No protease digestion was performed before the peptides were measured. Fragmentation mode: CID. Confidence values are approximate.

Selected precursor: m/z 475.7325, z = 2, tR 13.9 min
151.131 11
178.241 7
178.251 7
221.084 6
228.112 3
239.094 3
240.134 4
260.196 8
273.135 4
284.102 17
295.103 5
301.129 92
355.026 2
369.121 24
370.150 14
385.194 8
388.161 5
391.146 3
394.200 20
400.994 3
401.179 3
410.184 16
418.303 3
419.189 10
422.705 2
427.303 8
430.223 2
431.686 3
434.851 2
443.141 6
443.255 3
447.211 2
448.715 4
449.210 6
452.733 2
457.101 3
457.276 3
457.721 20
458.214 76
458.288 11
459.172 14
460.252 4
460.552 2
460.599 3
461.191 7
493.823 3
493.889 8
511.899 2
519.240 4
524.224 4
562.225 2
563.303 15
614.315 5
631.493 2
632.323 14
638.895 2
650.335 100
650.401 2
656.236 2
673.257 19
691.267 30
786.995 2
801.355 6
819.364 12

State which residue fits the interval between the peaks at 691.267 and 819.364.
The gap amounts to 128.097; the matching residue is lysine (K) at residue mass 128.095.

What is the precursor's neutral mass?
First m/z − 1.00728, then × 2: 949.450 Da.

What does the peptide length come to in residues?
Its length is 8 residues.

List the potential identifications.
YHSSSEKL - 99%

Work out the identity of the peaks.
y2 (260.196); a2 (273.135); b2 (301.129); b3-H2O (370.150); y7-H2O++ (385.194); b3 (388.161); SSSE internal (391.146); y7++ (394.200); b7-H2O++ (401.179); b7++ (410.184); b5 (562.225); y5 (563.303); y6-H2O (632.323); y6 (650.335); b6-H2O (673.257); b6 (691.267); b7-H2O (801.355); b7 (819.364)